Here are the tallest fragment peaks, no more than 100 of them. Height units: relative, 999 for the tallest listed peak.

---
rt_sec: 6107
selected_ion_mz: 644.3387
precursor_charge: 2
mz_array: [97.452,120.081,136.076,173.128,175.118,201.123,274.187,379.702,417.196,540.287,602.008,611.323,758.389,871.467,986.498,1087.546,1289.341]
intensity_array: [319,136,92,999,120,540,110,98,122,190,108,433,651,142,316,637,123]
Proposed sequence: SITDLFAHEVR
Posterior probability: 99%
Mods: none
Elemental formula: C57H90N16O18
Share of listed intensity explained: 87%
Protein: Uncharacterized protein (CHLRE_04g221400v5, A8ISV8)
Position in protein: 21-31
Observed mass: 1286.663 Da
Fragment ions: y1 at 175.118 | y2 at 274.187 | y4 at 540.287 | y5 at 611.323 | y6 at 758.389 | y6^2 at 379.702 | y7 at 871.467 | y8 at 986.498 | y9 at 1087.546 | b2 at 201.123 | b4 at 417.196 | a2 at 173.128 | Imm-F at 120.081

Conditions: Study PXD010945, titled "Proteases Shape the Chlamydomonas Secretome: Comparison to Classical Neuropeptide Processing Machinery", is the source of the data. This one is from Chlamydomonas reinhardtii. Sample details: material: soluble secretome of mating gametes; extract: SDS-PAGE gel slice, tryptic digest. Cleaved with trypsin. Tandem mass spectra were obtained on Orbitrap Fusion.